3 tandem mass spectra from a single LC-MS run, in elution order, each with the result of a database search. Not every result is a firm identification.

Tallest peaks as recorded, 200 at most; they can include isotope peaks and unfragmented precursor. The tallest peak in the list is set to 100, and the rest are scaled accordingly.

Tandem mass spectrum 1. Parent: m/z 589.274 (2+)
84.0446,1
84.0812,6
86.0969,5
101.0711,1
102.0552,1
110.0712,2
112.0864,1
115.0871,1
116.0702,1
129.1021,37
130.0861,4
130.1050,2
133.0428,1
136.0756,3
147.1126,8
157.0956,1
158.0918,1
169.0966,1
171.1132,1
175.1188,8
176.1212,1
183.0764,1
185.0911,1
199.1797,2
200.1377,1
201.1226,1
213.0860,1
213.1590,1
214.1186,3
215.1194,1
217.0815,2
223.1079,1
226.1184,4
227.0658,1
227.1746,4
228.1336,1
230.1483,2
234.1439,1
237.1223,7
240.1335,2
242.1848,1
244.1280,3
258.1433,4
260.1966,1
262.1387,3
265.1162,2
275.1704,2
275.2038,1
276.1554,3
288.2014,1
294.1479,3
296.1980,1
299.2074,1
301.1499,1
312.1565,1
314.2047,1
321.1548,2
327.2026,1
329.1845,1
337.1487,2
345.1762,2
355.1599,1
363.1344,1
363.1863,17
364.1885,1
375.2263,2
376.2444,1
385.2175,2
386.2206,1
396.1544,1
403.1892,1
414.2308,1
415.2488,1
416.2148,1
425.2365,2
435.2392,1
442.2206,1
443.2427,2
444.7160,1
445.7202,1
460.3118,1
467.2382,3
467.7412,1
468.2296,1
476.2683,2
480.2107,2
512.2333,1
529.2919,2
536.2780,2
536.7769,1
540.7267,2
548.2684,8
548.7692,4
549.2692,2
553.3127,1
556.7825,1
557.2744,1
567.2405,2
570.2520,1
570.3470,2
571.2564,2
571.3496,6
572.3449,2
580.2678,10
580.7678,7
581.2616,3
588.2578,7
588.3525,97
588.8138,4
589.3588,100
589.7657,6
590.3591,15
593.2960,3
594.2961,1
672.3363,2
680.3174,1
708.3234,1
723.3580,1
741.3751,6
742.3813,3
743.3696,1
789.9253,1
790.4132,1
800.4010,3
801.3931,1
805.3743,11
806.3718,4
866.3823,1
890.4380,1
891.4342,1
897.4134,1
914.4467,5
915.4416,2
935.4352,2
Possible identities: {"EDKPDIGEM(+15.99)K": "98%"}
Elemental formula: C48H80N12O20S | Share of listed intensity explained: 25% | Protein's organism: Nasonia vitripennis | Measured neutral mass: 1176.533 Da
Fragment matches:
* 84.0446 = imm. E-H2O
* 84.0812 = imm. K-NH3
* 86.0969 = imm. L/I
* 102.0552 = a1
* 129.1021 = y1-H2O
* 130.0861 = y1-NH3
* 130.1050 = y1-H2O isotope
* 147.1126 = y1
* 217.0815 = a2
* 227.0658 = b2-H2O
* 230.1483 = y2-CH4SO
* 294.1479 = y2
* 345.1762 = a3
* 355.1599 = b3-H2O
* 403.1892 = y7^2
* 416.2148 = y4-CH4SO
* 435.2392 = y8-CH4SO^2
* 467.2382 = y8^2
* 467.7412 = y8^2 isotope
* 480.2107 = y4
* 512.2333 = int PDIGE
* 557.2744 = precursor-CH4SO^2
* 567.2405 = b5-H2O
* 580.2678 = precursor-H2O^2
* 580.7678 = precursor-H2O^2 isotope
* 593.2960 = y5
* 594.2961 = y5 isotope
* 680.3174 = b6-H2O
* 708.3234 = y6
* 741.3751 = y7-CH4SO
* 742.3813 = y7-CH4SO isotope
* 805.3743 = y7
* 806.3718 = y7 isotope
* 866.3823 = b8-H2O

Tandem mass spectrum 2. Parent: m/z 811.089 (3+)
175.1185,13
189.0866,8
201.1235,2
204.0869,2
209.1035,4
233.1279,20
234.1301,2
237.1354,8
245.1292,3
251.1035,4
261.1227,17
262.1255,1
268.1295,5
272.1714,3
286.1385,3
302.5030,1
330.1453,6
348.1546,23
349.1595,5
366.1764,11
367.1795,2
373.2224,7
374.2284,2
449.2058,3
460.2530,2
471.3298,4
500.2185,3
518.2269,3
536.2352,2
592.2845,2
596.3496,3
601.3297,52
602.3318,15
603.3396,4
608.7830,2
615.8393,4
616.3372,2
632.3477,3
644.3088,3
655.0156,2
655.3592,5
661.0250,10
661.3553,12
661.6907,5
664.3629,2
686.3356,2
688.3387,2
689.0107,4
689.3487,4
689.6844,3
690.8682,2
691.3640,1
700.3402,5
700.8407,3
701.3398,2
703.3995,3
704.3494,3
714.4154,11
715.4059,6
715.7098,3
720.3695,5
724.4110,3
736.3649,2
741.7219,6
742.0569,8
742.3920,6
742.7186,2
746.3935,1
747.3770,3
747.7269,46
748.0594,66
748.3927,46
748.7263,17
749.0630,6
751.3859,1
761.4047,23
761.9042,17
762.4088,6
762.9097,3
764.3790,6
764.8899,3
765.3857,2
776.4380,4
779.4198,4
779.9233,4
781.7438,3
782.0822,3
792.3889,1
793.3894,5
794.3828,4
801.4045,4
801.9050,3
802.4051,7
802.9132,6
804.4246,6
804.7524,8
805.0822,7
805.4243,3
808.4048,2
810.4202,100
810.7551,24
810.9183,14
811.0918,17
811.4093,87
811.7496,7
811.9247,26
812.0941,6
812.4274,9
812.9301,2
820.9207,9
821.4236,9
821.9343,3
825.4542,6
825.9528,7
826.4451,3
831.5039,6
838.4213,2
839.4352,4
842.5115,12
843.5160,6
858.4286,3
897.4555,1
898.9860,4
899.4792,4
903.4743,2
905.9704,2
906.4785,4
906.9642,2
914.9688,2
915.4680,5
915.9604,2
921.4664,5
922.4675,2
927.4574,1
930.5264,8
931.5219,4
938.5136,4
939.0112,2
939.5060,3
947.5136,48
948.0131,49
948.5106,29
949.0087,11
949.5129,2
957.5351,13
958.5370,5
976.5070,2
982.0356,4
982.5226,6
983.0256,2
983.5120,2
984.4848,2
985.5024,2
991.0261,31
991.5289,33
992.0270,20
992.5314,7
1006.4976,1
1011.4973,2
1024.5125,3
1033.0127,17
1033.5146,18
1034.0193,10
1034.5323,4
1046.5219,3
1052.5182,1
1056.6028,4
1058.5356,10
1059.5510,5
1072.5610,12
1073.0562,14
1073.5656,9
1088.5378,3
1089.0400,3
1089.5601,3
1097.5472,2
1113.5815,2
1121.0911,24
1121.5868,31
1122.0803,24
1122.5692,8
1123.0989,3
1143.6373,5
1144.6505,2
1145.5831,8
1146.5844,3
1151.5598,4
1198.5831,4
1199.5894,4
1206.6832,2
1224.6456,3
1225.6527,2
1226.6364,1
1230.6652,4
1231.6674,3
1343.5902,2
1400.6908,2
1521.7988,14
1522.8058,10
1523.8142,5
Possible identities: unidentified
Measured neutral mass: 2430.245 Da
Some peaks fit a peptide that may have been co-isolated: STPYSPFKPGHSSVDKIPISER [z=3] - y1 175.1185, b2 189.0866, b3 286.1385, b4 449.2058, b5 536.2352, y5 601.3297, y6 714.4154, y7 842.5115, y8 957.5351, y9 1056.6028, y10 1143.6373, b11 1199.5894, y11 1230.6652, y14 1521.7988

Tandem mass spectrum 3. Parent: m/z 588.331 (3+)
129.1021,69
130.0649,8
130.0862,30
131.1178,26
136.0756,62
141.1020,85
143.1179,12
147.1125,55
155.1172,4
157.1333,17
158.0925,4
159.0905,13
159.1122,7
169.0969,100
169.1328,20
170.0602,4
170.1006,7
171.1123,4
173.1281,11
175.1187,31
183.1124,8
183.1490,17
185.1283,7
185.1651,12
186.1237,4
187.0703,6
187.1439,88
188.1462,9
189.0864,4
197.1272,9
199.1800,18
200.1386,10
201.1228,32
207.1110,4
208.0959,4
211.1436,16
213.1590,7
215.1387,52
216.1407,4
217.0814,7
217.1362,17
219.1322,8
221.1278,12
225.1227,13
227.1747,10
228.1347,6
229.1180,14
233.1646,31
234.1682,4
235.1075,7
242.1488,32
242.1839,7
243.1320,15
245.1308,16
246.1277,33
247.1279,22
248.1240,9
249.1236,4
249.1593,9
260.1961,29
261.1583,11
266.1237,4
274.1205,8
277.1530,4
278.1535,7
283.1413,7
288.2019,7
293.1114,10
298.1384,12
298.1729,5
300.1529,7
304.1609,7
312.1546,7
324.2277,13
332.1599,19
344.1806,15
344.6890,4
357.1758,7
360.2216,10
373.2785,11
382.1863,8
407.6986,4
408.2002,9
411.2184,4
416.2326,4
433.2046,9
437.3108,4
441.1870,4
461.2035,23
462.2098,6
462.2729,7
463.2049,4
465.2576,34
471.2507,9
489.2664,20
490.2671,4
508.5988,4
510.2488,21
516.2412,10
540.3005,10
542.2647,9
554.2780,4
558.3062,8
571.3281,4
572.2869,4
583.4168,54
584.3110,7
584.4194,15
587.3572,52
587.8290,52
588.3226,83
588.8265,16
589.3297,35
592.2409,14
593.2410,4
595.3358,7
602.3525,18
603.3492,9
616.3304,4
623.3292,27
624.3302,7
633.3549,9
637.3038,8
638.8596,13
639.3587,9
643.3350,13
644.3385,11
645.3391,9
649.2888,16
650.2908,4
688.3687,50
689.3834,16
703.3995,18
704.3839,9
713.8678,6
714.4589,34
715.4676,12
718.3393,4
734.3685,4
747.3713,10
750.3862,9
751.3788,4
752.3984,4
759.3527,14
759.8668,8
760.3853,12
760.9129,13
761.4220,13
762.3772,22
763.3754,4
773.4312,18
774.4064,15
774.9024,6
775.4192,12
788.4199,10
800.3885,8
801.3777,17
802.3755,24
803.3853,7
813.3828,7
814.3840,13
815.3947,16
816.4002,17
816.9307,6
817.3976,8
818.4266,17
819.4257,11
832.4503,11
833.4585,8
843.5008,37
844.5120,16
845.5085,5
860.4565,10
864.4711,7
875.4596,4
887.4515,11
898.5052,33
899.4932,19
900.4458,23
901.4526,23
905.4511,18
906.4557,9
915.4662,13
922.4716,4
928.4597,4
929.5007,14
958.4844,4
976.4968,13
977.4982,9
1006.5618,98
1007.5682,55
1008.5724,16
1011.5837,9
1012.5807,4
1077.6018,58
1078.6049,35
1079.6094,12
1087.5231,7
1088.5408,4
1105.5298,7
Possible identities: no peptide assigned
Measured neutral mass: 1761.971 Da

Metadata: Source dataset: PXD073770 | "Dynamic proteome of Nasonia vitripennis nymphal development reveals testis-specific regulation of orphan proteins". The sample was prepared from Nasonia vitripennis. Digestion was done with trypsin. Measurements were performed with Q Exactive HF as the instrument.